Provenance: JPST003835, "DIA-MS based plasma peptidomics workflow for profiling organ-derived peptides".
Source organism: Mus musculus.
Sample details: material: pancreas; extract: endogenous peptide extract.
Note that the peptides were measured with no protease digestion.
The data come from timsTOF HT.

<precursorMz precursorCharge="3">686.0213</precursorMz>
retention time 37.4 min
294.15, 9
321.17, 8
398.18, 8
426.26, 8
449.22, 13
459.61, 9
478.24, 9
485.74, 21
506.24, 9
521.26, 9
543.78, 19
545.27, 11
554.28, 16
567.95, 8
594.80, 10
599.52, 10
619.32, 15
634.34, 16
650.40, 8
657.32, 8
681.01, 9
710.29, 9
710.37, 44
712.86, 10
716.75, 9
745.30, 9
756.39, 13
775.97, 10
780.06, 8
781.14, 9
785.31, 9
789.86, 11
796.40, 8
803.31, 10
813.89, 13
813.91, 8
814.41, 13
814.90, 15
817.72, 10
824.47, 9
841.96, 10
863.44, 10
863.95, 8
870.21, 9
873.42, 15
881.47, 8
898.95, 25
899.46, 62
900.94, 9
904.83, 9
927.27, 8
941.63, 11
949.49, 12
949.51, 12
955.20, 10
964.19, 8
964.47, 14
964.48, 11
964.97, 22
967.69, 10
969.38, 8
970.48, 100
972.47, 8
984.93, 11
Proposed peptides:
1. KMAVGFMLAHPYGFTRVM	confident
Modifications: none | Calculated mass: 2055.0257 Da | Mass error: +8.0 ppm | Share of listed intensity explained: 39% | Backbone bonds with an ion: 9 of 17 | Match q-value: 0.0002 | Observed mass: 2055.042 Da
Identified fragments: y8 2+ 485.74, b10 2+ 543.78, y9-H2O 2+ 545.27, y9 2+ 554.28, b6 634.34, y6 710.37, y14 2+ 813.89, y15 2+ 863.44, y7 873.42, y16 2+ 898.95, b9 949.51, y17 2+ 964.47, y17 2+ isotope 964.97, y8 970.48